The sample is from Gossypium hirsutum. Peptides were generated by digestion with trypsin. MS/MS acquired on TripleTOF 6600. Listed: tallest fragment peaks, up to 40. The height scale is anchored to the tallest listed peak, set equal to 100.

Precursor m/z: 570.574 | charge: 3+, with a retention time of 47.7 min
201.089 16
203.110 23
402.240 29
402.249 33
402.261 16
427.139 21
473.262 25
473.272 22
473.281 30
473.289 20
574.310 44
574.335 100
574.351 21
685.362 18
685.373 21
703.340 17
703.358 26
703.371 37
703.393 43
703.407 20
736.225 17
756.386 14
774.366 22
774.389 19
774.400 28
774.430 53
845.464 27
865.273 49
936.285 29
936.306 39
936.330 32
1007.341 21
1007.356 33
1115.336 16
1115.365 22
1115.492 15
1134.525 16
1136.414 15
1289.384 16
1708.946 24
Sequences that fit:
- EAEDMC(cam)EAAETALNR - 0.99
PTMs: carbamidomethylation on C6; Backbone bonds with an ion: 9 of 14; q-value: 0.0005; Protein: 2S albumin seed storage protein (LOC107959765, A0A1U8PKJ6); Neutral mass: 1708.700 Da
Peak labels:
ion	m/z
y5	574.335
b7	865.273
b8	936.306
y6	703.371
y3	402.249
y4	473.281
y7	774.400
y8	845.464
b4-H2O	427.139
b9	1007.341
y6-H2O	685.362
b6	736.225
b2	201.089
y10	1134.525
y7-H2O	756.386